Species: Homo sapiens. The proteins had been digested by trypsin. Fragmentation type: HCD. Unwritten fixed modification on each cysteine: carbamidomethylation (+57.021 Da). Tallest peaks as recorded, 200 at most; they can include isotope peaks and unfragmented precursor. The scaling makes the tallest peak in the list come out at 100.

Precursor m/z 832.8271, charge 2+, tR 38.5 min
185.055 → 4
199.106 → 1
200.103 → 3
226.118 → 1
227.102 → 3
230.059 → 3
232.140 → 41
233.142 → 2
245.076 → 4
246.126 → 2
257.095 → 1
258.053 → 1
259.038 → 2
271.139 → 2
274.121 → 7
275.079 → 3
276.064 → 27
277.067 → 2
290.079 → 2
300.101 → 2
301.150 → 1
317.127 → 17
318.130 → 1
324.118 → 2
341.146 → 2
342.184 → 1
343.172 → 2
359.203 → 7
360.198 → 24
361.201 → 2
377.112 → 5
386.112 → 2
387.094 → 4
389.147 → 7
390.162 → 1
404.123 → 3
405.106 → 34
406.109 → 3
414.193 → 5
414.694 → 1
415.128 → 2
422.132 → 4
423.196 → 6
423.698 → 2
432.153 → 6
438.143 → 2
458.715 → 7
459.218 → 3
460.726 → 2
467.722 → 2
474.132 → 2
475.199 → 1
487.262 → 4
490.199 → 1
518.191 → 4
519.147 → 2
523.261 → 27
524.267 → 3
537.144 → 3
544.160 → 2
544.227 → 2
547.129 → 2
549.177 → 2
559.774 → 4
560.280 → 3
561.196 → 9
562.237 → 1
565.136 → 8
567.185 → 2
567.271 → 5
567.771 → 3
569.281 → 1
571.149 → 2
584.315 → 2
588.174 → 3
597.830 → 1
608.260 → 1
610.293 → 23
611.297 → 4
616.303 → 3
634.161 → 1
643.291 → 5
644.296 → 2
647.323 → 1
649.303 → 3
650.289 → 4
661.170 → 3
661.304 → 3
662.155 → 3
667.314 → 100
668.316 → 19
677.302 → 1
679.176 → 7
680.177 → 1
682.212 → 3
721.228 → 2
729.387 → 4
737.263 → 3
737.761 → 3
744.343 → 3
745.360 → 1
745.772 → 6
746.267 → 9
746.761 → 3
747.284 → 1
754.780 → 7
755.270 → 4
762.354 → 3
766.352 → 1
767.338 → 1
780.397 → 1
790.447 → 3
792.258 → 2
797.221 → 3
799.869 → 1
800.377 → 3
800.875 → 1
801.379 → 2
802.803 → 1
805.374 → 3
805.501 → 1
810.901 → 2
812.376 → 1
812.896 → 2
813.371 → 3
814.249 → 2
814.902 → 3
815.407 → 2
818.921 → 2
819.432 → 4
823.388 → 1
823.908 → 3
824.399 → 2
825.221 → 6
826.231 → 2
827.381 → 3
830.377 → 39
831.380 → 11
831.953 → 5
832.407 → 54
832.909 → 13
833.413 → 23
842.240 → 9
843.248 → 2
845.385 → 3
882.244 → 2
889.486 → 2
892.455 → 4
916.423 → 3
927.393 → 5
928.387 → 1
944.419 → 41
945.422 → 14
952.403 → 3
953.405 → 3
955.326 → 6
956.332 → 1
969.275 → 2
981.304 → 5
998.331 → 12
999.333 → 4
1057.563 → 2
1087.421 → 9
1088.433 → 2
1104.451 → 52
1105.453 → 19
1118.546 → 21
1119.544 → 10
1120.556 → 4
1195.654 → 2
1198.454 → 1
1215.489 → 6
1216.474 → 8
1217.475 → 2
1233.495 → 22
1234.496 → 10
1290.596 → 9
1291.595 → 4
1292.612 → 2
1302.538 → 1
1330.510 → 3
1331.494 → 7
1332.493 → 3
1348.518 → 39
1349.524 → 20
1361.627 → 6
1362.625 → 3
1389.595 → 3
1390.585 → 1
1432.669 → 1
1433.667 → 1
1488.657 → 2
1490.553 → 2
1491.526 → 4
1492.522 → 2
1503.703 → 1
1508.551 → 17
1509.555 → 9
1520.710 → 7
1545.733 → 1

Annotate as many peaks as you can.
* 232.140 = y2 +GR
* 360.198 = y3 +Q
* 523.261 = y4 +Y
* 610.293 = y5 +S
* 667.314 = y6 +G
* 830.377 = y7 +Y
* 944.419 = y8 +N
* 1104.451 = y9 +C
* 1233.495 = y10 +E
* 1348.518 = y11 +D
* 1508.551 = y12 +C
* 754.780 = y12^2
* 317.127 = b2 +(+43.01)-IC
* 432.153 = b3 +D
* 561.196 = b4 +E
* 721.228 = b5 +C
* 998.331 = b7 +NY
* 343.172 = y3-NH3
* 649.303 = y6-H2O
* 650.289 = y6-NH3
* 927.393 = y8-NH3
* 1087.421 = y9-NH3
* 1215.489 = y10-H2O
* 1216.474 = y10-NH3
* 1330.510 = y11-H2O
* 1331.494 = y11-NH3
* 1491.526 = y12-NH3
* 745.772 = y12-H2O^2
* 746.267 = y12-NH3^2
* 981.304 = b7-NH3
* 245.076 = internal-DE
* 275.079 = internal-CN
* 276.064 = internal-CD
* 290.079 = internal-EC
* 386.112 = internal-ECN-H2O
* 387.094 = internal-CDE-H2O
* 404.123 = internal-ECN
* 405.106 = internal-CDE
* 438.143 = internal-CNY
* 519.147 = internal-DECN
* 565.136 = internal-CDEC
* 567.185 = internal-ECNY
* 233.142 = y2 M+1
* 277.067 = internal-CD M+1
* 318.130 = b2 M+1
* 361.201 = y3 M+1
* 406.109 = internal-CDE M+1
* 524.267 = y4 M+1
* 611.297 = y5 M+1
* 668.316 = y6 M+1
* 831.380 = y7 M+1
* 945.422 = y8 M+1
* 999.333 = b7 M+1
* 1088.433 = y9-NH3 M+1
* 1105.453 = y9 M+1
* 1217.475 = y10-NH3 M+1
* 1234.496 = y10 M+1
* 1332.493 = y11-NH3 M+1
* 1349.524 = y11 M+1
* 1492.522 = y12-NH3 M+1
* 1509.555 = y12 M+1

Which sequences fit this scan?
(+43.01)-ICDECNYGSYQGR [secure]

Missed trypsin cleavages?
No site was missed.

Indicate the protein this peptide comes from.
PHD finger-like domain-containing protein 5A (PHF5A, Q7RTV0), residues 45 to 57.

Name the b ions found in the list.
b2, b3, b4, b5 and b7.